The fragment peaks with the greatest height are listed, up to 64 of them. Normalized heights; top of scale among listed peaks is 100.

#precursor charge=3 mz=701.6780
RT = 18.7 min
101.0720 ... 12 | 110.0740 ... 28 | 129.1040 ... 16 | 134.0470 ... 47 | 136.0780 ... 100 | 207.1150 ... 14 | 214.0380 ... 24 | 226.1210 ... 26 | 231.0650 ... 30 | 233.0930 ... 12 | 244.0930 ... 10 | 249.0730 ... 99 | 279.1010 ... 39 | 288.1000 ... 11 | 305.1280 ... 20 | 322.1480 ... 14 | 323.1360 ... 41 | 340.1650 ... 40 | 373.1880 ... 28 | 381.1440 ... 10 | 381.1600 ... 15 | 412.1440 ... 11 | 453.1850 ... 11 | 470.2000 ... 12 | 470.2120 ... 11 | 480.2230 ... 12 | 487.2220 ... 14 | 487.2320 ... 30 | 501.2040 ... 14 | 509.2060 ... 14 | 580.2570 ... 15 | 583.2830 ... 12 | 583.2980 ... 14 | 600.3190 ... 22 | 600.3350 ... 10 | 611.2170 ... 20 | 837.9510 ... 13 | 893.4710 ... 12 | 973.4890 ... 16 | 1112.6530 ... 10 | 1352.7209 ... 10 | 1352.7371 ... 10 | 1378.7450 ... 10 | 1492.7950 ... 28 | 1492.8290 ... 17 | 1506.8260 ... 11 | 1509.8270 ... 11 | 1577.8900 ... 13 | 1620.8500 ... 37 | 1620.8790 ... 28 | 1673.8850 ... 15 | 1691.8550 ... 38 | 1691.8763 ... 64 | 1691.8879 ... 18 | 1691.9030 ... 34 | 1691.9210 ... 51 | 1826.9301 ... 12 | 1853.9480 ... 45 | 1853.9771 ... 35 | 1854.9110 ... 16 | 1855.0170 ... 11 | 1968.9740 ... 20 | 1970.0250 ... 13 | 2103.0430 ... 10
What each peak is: 134.0470 y1 +D, 249.0730 y2 +D, 412.1440 y3 +Y, 611.2170 y5 +QA, 340.1650 b3 +NPQ, 487.2320 b4 +F, 600.3190 b5 +I, 1112.6530 b10, 1492.7950 b13 +HQD, 1620.8500 b14 +Q, 1691.8879 b15 +A, 1854.9110 b16 +Y, 1970.0250 b17 +D, 231.0650 y2-H2O, 322.1480 b3-H2O, 323.1360 b3-NH3, 470.2000 b4-NH3, 583.2830 b5-NH3, 1673.8850 b15-H2O, 837.9510 b15-NH3^2, 2103.0430 precursor, 226.1210 int. PQ, 244.0930 int. QD, 279.1010 int. YD, 373.1880 int. PQF, 381.1600 int. HQD, 480.2230 int. VHQD, 509.2060 int. HQDQ, 101.0720 immonium Q, 110.0740 immonium H, 136.0780 immonium Y
Best candidate: NPQFIKATIVHQDQAYDD
Probability correct: 99%
Modifications: none
Formula: C93H139N25O31
Precursor error: +2.5 ppm
Share of listed intensity explained: 56%
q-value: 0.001
Protein: Semaphorin-7A (SEMA7A, O75326)
Location: 221-238
Observed mass: 2102.012 Da
Order taken from the database: N1-Q3, K6-V10, H11-D13

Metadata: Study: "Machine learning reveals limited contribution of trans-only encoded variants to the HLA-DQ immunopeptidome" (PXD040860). Species of origin: Homo sapiens. Recorded for this sample: run type: fraction series; strain: IHW09100; material: HLA-homozygous B lymphoblastoid cells; medium: RPMI with 15% fetal bovine serum and sodium pyruvate; extract: HLA-DQ-bound peptides (SPVL3 antibody affinity eluate); fraction: RP-HPLC fraction 20. A protease was not used on the sample before the peptides were measured. For these measurements the instrument was TripleTOF 5600.